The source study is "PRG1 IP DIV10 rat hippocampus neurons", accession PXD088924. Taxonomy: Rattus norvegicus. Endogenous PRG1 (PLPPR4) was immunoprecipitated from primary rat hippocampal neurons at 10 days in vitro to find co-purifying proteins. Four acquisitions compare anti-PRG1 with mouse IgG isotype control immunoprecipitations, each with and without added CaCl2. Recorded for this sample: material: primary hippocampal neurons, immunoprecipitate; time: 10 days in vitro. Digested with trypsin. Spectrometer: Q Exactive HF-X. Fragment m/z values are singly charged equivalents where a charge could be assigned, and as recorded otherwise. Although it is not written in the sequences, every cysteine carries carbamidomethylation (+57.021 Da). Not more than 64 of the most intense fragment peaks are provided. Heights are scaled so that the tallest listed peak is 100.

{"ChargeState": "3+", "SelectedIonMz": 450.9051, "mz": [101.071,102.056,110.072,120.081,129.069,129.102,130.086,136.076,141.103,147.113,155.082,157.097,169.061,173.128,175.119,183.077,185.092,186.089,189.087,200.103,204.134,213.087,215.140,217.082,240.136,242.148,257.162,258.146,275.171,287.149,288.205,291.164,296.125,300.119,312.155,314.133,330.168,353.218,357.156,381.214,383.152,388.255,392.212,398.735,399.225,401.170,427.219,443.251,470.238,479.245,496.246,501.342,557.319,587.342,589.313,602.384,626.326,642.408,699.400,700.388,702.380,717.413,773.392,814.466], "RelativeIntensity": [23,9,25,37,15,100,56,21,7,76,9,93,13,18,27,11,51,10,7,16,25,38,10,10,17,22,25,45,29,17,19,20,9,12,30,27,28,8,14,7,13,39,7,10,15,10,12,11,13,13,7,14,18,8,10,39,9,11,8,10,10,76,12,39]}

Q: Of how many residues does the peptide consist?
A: It has 13 residues.

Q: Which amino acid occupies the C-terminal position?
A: K, that is, lysine.

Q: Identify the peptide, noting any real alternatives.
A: VFRPGLSDSTSGK
Conf.: 0.99
Competing matches: none found

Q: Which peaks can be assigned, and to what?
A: 120.081 imm(F) | 129.102 y1-18 | 130.086 y1-17 | 147.113 y1 | 204.134 y2 | 291.164 y3 | 392.212 y4 | 479.245 y5 | 557.319 b5 | 626.326 y12(2+)